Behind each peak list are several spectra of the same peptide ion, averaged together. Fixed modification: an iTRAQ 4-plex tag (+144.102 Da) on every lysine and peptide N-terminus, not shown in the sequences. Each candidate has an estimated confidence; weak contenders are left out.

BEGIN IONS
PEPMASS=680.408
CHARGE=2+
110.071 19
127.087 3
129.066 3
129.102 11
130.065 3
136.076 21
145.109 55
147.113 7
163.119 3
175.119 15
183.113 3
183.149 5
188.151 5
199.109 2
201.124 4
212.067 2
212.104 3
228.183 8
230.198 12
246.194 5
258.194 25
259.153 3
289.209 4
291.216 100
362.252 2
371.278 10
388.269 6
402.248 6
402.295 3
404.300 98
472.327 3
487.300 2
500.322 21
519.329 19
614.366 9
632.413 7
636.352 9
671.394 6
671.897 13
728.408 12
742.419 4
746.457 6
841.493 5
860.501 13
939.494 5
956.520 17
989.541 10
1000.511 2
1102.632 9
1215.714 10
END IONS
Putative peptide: LIENNIDIK 99%
PTMs: only the fixed ones
Elemental formula: C55[13C]6H106N14[15N]2O18
Bond coverage: 8 of 8
Peak annotations: intact tag 145.109, a1 230.198, b1 258.194, y1 291.216, b2 371.278, y2 404.300, a3 472.327, b3 500.322, y3 519.329, b4 614.366, y4 632.413, parent-NH3(2+) 671.897, b5 728.408, y5 746.457, b6 841.493, y6 860.501, b7-NH3 939.494, b7 956.520, y7 989.541, y8 1102.632

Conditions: Sample from Plasmodium falciparum. Fragmentation technique: HCD.